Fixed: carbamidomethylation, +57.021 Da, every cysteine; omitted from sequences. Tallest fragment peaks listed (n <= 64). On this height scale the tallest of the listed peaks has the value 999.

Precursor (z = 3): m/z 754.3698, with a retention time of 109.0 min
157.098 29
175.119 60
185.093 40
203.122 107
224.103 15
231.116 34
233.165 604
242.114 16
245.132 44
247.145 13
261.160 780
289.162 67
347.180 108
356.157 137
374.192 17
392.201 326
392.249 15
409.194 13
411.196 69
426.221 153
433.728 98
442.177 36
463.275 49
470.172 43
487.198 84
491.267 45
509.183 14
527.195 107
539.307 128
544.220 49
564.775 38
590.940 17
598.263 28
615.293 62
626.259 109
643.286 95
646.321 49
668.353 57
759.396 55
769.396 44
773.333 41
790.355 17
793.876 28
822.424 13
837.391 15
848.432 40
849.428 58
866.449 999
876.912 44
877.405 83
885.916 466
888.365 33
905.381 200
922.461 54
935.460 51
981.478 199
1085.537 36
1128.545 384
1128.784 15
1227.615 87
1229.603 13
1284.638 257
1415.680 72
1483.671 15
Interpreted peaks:
  157.098 GV internal
  175.119 y1
  185.093 PS internal
  203.122 MV-CO internal
  224.103 PSG-H2O internal
  231.116 MV internal
  233.165 a2
  242.114 PSG internal
  245.132 IM internal
  247.145 VF internal
  261.160 b2
  289.162 y2
  356.157 PSGN internal
  374.192 b3-H2O
  392.201 b3
  409.194 y3-NH3
  426.221 y3
  433.728 y7 2+
  463.275 a4
  487.198 PSGNM internal
  491.267 b4
  539.307 y4
  544.220 PSGNMG internal
  564.775 y9 2+
  668.353 y5
  769.396 y6
  793.876 y14 2+
  837.391 y15 2+
  848.432 y7-H2O
  849.428 y7-NH3
  866.449 y7
  876.912 y16-H2O 2+
  877.405 y16-NH3 2+
  885.916 y16 2+
  981.478 y8
  1128.545 y9
  1227.615 y10
  1284.638 y11
  1415.680 y12
Likeliest peptide: FIMVPSGNMGVFDPTEIHNR
Probability correct: 0.99
Explained intensity: 82% | Bond coverage: 17 of 19 | From protein: Protein cornichon homolog 4 (Cnih4, Q9CX13) | Measured neutral mass: 2260.088 Da

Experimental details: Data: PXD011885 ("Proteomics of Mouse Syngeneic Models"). The sample originates from Mus musculus. Experimental condition: strain: EL4; tumor type: T cell lymphoma; extract: membrane-enriched fraction. Enzyme: trypsin. Spectra were acquired by HCD fragmentation; the instrument was Q Exactive.